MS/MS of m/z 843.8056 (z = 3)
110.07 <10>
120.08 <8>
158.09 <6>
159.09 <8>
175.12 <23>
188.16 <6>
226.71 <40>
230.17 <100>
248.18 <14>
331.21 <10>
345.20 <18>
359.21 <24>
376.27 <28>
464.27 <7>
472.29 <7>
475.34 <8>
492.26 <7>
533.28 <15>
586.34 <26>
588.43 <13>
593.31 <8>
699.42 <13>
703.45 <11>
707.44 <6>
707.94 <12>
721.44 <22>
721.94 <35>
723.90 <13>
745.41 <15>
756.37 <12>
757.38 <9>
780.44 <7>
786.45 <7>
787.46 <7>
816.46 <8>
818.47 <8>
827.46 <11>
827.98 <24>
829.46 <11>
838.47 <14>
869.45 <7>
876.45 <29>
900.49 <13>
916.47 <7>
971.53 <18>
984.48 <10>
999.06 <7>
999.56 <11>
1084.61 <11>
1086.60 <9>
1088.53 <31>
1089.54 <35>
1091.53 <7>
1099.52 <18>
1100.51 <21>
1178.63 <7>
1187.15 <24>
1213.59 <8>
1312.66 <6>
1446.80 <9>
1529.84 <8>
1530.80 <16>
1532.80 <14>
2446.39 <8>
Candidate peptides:
- (+229.16)-ELNLSNAIK(+229.16)PDLTEWTAR, very high, 99%
Mods: a TMT 6/10/11-plex tag on the N-terminus and a TMT 6/10/11-plex tag on K9
Formula: C107[13C]8H187N27[15N]2O34
Monoisotopic mass: 2528.4004 Da
Precursor error: -2.2 ppm
Matched intensity: 49%
Cleavages seen: 12 of 17
Neutral mass: 2528.395 Da
Peak assignments:
110.07 <10> (?)
120.08 <8> (?)
158.09 <6> (y1-NH3)
159.09 <8> (imm W)
175.12 <23> (y1)
188.16 <6> (?)
226.71 <40> (?)
230.17 <100> (cleaved tag)
248.18 <14> (?)
331.21 <10> (a1)
345.20 <18> (?)
359.21 <24> (b1)
376.27 <28> (?)
464.27 <7> (?)
472.29 <7> (b2)
475.34 <8> (?)
492.26 <7> (?)
533.28 <15> (y4)
586.34 <26> (b3)
588.43 <13> (?)
593.31 <8> (?)
699.42 <13> (b4)
703.45 <11> (?)
707.44 <6> (?)
707.94 <12> (?)
721.44 <22> (b9(2+))
721.94 <35> (b9(2+) 13C)
723.90 <13> (?)
745.41 <15> (?)
756.37 <12> (?)
757.38 <9> (?)
780.44 <7> (?)
786.45 <7> (b5)
787.46 <7> (?)
816.46 <8> (?)
818.47 <8> (b11-H2O(2+))
827.46 <11> (b11(2+))
827.98 <24> (?)
829.46 <11> (?)
838.47 <14> (?)
869.45 <7> (?)
876.45 <29> (y7)
900.49 <13> (b6)
916.47 <7> (?)
971.53 <18> (b7)
984.48 <10> (?)
999.06 <7> (b14(2+))
999.56 <11> (b14(2+) 13C)
1084.61 <11> (b8)
1086.60 <9> (?)
1088.53 <31> (y9)
1089.54 <35> (y9 13C)
1091.53 <7> (?)
1099.52 <18> (?)
1100.51 <21> (?)
1178.63 <7> (?)
1187.15 <24> (?)
1213.59 <8> (?)
1312.66 <6> (?)
1446.80 <9> (?)
1529.84 <8> (?)
1530.80 <16> (?)
1532.80 <14> (?)
2446.39 <8> (?)

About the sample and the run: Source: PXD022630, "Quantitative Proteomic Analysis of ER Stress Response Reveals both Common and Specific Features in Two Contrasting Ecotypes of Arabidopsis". organism=Arabidopsis thaliana. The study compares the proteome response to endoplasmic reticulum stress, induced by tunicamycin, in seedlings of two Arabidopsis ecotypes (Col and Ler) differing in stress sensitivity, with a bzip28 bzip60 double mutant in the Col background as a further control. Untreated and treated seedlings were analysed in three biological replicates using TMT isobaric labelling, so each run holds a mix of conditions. The sample: material: whole seedlings. Cleaved with trypsin. Setup: Q Exactive, HCD.